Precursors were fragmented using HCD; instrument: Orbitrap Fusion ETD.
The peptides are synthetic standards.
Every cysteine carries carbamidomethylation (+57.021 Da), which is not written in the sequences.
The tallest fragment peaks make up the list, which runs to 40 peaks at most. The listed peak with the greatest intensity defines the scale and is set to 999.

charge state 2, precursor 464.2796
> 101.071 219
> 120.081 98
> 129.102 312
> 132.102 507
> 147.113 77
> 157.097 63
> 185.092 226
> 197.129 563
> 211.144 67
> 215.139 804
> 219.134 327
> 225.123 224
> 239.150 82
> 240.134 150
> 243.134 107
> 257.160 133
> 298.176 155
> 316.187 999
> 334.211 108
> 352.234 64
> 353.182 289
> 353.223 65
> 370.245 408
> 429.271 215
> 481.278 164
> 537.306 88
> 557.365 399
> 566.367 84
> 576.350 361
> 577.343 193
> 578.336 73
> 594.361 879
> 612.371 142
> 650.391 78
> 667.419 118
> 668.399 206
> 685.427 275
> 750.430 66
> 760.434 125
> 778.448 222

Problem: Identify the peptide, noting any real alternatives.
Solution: ELQKLPSL
Match probability: 99%
Lower-ranked matches: none found

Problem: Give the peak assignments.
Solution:
imm(Q): 101.071
y1: 132.102
internal PS-CO: 157.097
internal PS: 185.092
internal LP: 211.144
a2: 215.139
y2: 219.134
b2-H2O: 225.123
b2: 243.134
internal QK: 257.160
y3-H2O: 298.176
y3: 316.187
y6-H2O++: 334.211
b3-H2O: 353.182
internal LQK: 370.245
y4: 429.271
b4-H2O: 481.278
y5: 557.365
b5-H2O: 594.361
b5: 612.371
y6-H2O: 667.419
y6-NH3: 668.399
y6: 685.427
b7-H2O: 778.448